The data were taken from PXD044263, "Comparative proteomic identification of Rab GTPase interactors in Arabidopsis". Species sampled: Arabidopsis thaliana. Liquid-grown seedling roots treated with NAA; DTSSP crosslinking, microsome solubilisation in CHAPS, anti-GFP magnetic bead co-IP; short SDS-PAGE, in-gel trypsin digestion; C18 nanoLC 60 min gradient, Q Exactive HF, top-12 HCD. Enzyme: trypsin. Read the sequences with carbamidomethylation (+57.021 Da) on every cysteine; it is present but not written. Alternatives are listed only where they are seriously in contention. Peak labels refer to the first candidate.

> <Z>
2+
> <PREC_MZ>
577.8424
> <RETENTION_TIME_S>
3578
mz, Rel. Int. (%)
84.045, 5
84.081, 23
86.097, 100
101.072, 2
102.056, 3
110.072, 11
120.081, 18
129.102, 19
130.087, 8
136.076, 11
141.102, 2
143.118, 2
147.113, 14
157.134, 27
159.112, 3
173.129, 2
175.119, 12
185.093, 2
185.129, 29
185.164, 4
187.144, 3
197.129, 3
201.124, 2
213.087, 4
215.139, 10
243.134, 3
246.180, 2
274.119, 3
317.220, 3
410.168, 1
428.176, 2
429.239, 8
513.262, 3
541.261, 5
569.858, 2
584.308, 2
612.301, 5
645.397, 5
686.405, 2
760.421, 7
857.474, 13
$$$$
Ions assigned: 147.113: y1 +K | 246.180: y2 +V | 317.220: y3 +A | 645.397: y7 | 760.421: y8 +D | 857.474: y9 +P | 429.239: y9++ | 185.129: b2 +AL | 129.102: y1-H2O | 130.087: y1-NH3 | 157.134: a2 | 185.093: internal PD-CO | 213.087: internal PD | 428.176: internal PDGSA | 541.261: internal PDGSAL | 84.081: K-NH3 immonium | 86.097: L/I immonium
Possible sequences:
* ALLPDGSALAVK, 0.99
Formula: C52H91N13O16; Intensity explained: 71%; Bonds covered: 7 of 11; Residues whose order the peaks leave open: A1-L2, G6-L9